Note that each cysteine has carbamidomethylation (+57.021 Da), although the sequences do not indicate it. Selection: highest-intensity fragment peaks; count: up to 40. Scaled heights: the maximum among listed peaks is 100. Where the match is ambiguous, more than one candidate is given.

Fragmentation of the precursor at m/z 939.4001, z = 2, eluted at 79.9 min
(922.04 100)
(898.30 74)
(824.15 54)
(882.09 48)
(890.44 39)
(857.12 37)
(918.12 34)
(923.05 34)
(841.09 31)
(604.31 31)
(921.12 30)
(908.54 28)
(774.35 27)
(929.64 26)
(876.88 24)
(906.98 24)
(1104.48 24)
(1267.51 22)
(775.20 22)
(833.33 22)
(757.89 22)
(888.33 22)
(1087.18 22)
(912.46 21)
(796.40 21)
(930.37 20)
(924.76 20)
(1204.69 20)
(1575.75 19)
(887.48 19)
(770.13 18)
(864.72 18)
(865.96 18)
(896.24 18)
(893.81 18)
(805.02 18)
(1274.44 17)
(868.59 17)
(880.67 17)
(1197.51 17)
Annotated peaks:
- y5, 604.31
- y7 +GI, 774.35
- y8 +L, 887.48
- b10, 1104.48
- b12 +GI, 1274.44
- b14 +WD, 1575.75
- precursor-H2O++, 930.37
Possible identities: {"TGGDDDEDWLGIWDGAR": "90%"}
Modifications: none
Theoretical neutral mass: 1876.7864 Da
Precursor mass error: -0.4 ppm
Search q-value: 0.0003
Observed mass: 1876.786 Da

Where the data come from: The protease here was trypsin. Frag. method: CID. Low-resolution MS/MS; allow 0.5 m/z on fragment masses.